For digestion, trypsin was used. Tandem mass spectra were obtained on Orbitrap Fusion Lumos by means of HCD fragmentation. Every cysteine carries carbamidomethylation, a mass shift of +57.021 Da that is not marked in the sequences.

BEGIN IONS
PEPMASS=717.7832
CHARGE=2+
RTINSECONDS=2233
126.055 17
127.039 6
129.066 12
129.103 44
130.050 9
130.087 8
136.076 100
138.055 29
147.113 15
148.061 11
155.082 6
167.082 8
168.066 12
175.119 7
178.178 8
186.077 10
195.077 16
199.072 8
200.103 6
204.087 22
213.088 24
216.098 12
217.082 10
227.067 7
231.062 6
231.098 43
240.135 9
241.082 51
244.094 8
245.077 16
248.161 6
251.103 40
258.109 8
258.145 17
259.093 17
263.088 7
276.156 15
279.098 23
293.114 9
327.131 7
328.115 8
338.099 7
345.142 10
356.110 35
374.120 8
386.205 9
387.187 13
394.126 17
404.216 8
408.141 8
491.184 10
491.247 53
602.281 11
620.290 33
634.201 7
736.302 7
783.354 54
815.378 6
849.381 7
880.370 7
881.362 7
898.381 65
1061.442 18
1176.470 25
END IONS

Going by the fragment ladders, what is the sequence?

With m/z 717.7832 and charge 2+, the precursor has a neutral mass of 1433.552 Da.

y ladder as read from the C-terminus, with water plus a proton (19.018) as the base:
y1 147.113: +128.095 = K
y2 276.156: +129.043 = E
y3 404.216: +128.060 = Q
y4 491.247: +87.031 = S
y5 620.290: +129.043 = E
y6 783.354: +163.064 = Y
y7 898.381: +115.027 = D
y8 1061.442: +163.061 = Y
y9 1176.470: +115.028 = D
Beyond the last y ion, up to the whole peptide (MH+): 258.09 = maybe E + E

Beginning at a proton (1.007), read the b ions from the N-terminus:
b2 259.093: +258.086 = maybe E + E
b3 374.120: +115.027 = D

Reading, N- to C-terminus: [gap 258.086]DYDYESQEK (unresolved stretches are given as masses).

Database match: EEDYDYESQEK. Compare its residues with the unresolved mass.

EE accounts for the 258.086 gap (calc. 258.085).
The peptide's calculated mass is 1433.547 Da.

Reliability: confident
Annotated peaks:
147.113  y1
276.156  y2
404.216  y3
491.247  y4
620.290  y5
783.354  y6
898.381  y7
1061.442  y8
1176.470  y9
259.093  b2
374.120  b3
129.103  y1-H2O
130.087  y1-NH3
258.145  y2-H2O
386.205  y3-H2O
387.187  y3-NH3
602.281  y5-H2O
880.370  y7-H2O
881.362  y7-NH3
241.082  b2-H2O
356.110  b3-H2O
634.201  b5-H2O
231.098  a2
199.072  internal ES-H2O
216.098  internal SQ
217.082  internal ES
227.067  internal ED-H2O
245.077  internal ED
251.103  internal DY-CO
258.109  internal QE
279.098  internal DY
293.114  internal YE
327.131  internal ESQ-H2O
345.142  internal ESQ
394.126  internal DYD
408.141  internal EDY
136.076  Imm-Y